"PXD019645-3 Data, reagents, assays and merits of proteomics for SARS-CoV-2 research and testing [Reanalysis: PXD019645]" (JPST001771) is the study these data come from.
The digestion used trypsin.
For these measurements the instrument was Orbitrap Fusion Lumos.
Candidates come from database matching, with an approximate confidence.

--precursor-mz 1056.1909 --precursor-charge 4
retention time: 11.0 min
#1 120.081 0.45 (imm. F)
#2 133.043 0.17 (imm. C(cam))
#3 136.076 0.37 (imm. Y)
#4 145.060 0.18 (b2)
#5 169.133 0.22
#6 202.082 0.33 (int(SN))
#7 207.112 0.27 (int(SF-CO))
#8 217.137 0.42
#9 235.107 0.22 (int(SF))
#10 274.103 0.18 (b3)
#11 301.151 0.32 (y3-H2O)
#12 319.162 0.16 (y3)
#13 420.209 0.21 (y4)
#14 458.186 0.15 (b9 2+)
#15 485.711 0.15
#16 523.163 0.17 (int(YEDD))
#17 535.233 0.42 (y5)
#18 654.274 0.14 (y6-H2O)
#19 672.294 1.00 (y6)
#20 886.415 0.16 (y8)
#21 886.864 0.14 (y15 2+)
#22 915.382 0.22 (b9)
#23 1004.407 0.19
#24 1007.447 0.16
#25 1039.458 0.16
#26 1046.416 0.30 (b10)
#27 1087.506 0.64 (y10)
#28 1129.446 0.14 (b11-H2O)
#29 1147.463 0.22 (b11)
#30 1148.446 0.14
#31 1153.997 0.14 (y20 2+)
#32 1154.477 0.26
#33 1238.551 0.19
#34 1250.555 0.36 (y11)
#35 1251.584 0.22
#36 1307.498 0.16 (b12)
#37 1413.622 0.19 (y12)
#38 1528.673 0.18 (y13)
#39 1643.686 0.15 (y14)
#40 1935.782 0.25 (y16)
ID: SGETTSTHNMTC(cam)SSFSSLSNVAYEDDYYSNTLHDTGDK [99%]
Error: +0.2 ppm
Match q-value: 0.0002
Order taken from the database: S1-G2, T4-N9, S13-L18, S19-A22, S29-N30, T31-L32, G36-K38